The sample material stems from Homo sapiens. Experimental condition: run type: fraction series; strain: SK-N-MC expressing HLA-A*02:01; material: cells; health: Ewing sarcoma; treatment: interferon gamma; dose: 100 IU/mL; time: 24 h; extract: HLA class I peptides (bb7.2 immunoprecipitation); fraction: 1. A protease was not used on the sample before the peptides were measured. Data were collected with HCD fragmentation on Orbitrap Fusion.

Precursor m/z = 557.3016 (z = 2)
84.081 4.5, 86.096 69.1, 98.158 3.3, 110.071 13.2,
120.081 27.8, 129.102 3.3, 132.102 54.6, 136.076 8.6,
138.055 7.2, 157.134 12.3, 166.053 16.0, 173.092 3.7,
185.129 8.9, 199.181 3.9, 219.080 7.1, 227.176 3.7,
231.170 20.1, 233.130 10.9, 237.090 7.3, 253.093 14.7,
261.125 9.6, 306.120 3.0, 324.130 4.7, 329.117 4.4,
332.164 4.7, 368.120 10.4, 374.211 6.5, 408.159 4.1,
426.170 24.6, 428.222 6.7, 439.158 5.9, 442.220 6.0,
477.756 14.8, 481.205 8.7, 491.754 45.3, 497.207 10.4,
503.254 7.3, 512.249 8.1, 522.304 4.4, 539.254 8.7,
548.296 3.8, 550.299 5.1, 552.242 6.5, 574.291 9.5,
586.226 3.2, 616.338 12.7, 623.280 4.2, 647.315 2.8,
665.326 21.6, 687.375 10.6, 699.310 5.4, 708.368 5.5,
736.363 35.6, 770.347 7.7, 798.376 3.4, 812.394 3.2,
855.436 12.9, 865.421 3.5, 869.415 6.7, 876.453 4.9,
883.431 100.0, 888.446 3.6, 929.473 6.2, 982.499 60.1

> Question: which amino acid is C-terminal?
It is leucine or isoleucine (L/I).

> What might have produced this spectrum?
ALLDHDAFVL (99%)

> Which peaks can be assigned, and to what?
132.102: y1
231.170: y2
929.473: y8
185.129: b2
550.299: b5
665.326: b6
736.363: b7
883.431: b8
442.220: b8^2+
982.499: b9
491.754: b9^2+
798.376: y7-H2O
647.315: b6-H2O
865.421: b8-H2O
157.134: a2
522.304: a5
708.368: a7
855.436: a8
548.296: precursor-H2O^2+
199.181: internal LL-CO
227.176: internal LL
253.093: internal DH
324.130: internal HDA
368.120: internal DHD
439.158: internal DHDA
481.205: internal LDHD
86.096: Imm-L/I
110.071: Imm-H
120.081: Imm-F